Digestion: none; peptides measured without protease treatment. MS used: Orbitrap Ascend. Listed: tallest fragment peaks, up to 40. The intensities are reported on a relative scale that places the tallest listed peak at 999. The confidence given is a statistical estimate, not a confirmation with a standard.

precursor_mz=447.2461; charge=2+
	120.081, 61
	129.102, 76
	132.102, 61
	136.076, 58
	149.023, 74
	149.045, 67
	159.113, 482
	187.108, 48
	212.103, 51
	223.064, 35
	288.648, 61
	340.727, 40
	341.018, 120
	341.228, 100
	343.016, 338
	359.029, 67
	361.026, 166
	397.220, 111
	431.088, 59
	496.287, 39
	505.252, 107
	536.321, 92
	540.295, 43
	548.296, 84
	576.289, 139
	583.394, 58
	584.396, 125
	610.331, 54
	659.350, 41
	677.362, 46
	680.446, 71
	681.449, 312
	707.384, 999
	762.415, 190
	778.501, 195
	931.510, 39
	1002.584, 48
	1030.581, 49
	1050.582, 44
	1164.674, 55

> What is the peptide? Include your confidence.
SVPNVHGAL, secure

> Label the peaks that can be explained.
y7 707.384, a2 159.113, int PNVHGA 576.289, y4 397.220, int PNVHG 505.252, y1 132.102, y6 610.331, b2 187.108, y5 496.287

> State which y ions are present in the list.
y1, y4, y5, y6 and y7.

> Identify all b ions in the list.
b2.

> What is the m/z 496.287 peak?
The ion at m/z 496.287 is y5, corresponding to the last 5 residues (VHGAL), charge 1+.

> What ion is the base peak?
The ion observed at m/z 707.384 is y7. It represents the last 7 residues (PNVHGAL), charge 1+.